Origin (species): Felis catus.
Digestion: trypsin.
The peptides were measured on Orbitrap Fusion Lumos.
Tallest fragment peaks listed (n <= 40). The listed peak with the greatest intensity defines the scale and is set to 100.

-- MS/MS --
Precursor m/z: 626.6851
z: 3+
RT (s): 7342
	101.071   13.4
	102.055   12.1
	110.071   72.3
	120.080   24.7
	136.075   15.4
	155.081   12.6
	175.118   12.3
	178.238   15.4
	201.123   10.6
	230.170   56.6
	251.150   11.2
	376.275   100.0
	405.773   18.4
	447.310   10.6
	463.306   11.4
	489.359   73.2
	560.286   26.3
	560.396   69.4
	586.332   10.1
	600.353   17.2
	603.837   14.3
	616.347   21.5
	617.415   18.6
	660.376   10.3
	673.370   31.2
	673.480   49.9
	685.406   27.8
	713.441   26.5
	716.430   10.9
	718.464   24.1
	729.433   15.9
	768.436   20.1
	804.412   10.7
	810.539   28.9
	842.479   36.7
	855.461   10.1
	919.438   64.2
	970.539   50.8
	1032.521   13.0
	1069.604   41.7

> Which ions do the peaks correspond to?
376.275 -> y1 +K[TMT6plex], 489.359 -> y2 +L, 617.415 -> y3 +Q, 718.464 -> y4 +T, 560.286 -> b3 +[TMT6plex]-DNT, 673.370 -> b4 +I, 804.412 -> b5 +M, 919.438 -> b6 +D, 1032.521 -> b7 +L, 101.071 -> immonium Q, 230.170 -> cleaved tag

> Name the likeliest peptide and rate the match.
[TMT6plex]-DNTIMDLQTQLK[TMT6plex] (99%)
Another precursor seems to contribute: [TMT6plex]-LEAGLEQVHLALK[TMT6plex], charge 3, m/z 627.05; its peaks: 560.396 -> y3, 600.353 -> b4, 673.480 -> y4, 713.441 -> b5, 810.539 -> y5, 842.479 -> b6, 970.539 -> b7, 1069.604 -> b8